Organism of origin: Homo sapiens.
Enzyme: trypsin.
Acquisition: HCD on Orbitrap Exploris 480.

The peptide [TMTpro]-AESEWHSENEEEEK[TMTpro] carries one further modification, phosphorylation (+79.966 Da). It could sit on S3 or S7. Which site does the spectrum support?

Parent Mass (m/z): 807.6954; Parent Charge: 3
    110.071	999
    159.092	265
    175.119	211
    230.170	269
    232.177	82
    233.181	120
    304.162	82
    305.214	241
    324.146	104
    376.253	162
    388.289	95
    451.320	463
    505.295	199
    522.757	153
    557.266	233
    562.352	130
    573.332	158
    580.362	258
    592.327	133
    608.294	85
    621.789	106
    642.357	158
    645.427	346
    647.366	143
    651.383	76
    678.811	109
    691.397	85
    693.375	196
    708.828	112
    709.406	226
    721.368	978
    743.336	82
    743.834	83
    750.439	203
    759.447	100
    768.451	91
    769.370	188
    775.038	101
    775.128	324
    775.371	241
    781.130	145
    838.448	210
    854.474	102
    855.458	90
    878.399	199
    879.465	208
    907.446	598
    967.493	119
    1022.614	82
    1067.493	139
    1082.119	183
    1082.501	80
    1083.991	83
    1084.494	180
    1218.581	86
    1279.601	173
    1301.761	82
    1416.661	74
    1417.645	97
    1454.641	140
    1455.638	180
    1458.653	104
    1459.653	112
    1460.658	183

The position is S7, as in [TMTpro]-AESEWHS[Phospho]ENEEEEK[TMTpro]. The modification must be on S7, not on S3, to fit b6++ at 522.757, b4 at 721.368 and b5 at 907.446.

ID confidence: 99%
Peak annotations: H immonium = 110.071 | b4 = 721.368 | b5 = 907.446 | y1 = 451.320 | W immonium = 159.092 | y2 = 580.362 | tag ion = 305.214 | precursor-H3PO4+++ isotope = 775.371 | b7-H3PO4++ = 557.266 | y3 = 709.406 | y4 = 838.448 | b2 = 505.295 | a4 = 693.375 | y8-H3PO4 = 1279.601 | b1 = 376.253 | b6++ = 522.757 | b3 = 592.327 | y2-H2O = 562.352 | y5 = 967.493 | y9-H3PO4++ = 708.828 | b9-H3PO4++ = 678.811 | b8-H3PO4++ = 621.789 | int. WH = 324.146 | precursor-H3PO4+++ = 775.038 | y3-H2O = 691.397 | b10-H3PO4++ isotope = 743.834 | b10-H3PO4++ = 743.336 | y9-H3PO4 = 1416.661